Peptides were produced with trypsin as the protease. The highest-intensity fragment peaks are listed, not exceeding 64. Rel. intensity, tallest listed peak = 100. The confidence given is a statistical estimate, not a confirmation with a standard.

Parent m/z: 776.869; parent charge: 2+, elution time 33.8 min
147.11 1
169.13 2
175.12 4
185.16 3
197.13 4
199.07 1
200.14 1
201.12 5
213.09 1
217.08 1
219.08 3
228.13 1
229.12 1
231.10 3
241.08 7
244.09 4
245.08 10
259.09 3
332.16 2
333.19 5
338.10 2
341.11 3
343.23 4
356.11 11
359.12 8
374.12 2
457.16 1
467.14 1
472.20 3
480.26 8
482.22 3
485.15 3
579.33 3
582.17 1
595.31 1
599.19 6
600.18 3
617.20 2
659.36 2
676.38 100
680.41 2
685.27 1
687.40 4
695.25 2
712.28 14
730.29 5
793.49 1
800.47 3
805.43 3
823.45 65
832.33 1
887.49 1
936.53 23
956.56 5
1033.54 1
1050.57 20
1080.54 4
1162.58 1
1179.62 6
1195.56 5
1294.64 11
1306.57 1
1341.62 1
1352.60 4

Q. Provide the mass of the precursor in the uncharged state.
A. From (m/z − 1.00728) × 2 we get 1551.723 Da.

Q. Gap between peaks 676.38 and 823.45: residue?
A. The spacing comes out at 147.07. That corresponds to phenylalanine (F), residue mass 147.07.

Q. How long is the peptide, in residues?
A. Residue count: 13.

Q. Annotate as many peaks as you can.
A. y1 at 175.12; y3 at 333.19; y4 at 480.26; y5 at 579.33; y6 at 676.38; y7 at 823.45; y8 at 936.53; y9 at 1050.57; y10 at 1179.62; y11 at 1294.64; b2 at 259.09; b3 at 374.12; b5 at 617.20; b6 at 730.29; y6-NH3 at 659.36; y7-H2O at 805.43; y9-NH3 at 1033.54; y10-NH3 at 1162.58; b2-H2O at 241.08; b3-H2O at 356.11; b4-H2O at 485.15; b5-H2O at 599.19; b5-NH3 at 600.18; b6-H2O at 712.28; a2 at 231.10; int(PV-CO) at 169.13; int(PV) at 197.13; int(NL-CO) at 200.14; int(ED-CO) at 217.08; int(NL) at 228.13; int(EN) at 244.09; int(ED) at 245.08; int(DEN-H2O) at 341.11; int(DEN) at 359.12; int(DENL) at 472.20

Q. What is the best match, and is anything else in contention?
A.
#1 EEDENLFPVFSAR [99%]

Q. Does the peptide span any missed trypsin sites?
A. No missed sites.

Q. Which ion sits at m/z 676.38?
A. m/z 676.38 is due to y6, that is, the last 6 residues (PVFSAR), charge 1+.

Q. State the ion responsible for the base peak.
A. It is y6 at m/z 676.38: the last 6 residues (PVFSAR), charge 1+.

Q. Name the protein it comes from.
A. Ethylene-responsive transcription factor ERF114 (ERF114, Q9FH54), residues 16 to 28; the same sequence is also encoded elsewhere (other genes: 1).